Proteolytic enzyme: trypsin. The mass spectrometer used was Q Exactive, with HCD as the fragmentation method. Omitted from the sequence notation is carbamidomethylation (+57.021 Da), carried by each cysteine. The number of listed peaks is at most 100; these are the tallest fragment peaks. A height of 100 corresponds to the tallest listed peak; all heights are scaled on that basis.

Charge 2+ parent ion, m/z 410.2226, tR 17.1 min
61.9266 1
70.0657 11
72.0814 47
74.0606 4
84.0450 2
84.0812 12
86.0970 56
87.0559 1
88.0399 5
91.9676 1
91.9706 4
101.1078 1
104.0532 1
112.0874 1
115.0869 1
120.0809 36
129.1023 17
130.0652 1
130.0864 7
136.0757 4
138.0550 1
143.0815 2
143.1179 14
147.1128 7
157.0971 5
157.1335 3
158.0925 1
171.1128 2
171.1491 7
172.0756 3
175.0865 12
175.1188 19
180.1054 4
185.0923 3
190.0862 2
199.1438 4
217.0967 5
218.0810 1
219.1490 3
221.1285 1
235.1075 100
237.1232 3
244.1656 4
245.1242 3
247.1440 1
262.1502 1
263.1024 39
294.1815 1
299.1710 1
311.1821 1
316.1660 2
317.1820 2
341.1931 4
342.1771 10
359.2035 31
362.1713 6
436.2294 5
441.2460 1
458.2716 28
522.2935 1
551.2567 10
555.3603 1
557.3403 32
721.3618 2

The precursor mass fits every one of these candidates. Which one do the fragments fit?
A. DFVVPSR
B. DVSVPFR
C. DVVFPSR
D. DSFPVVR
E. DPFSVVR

DFVVPSR, candidate A. Matched b and y ions by option: 7 for A, 1 for B, 3 for C, 1 for D and 1 for E.

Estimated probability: 99%
Annotated peaks: 175.1188 y1 | 262.1502 y2 | 359.2035 y3 | 458.2716 y4 | 557.3403 y5 | 263.1024 b2 | 362.1713 b3 | 158.0925 y1-NH3 | 245.1242 y2-NH3 | 341.1931 y3-H2O | 342.1771 y3-NH3 | 441.2460 y4-NH3 | 221.1285 y4-NH3^2+ | 88.0399 a1 | 235.1075 a2 | 157.0971 int(PS-CO) | 171.1491 int(VV-CO) | 185.0923 int(PS) | 199.1438 int(VV) | 219.1490 int(FV-CO) | 247.1440 int(FV) | 70.0657 Imm-P | 72.0814 Imm-V | 112.0874 Imm-R-NH3 | 120.0809 Imm-F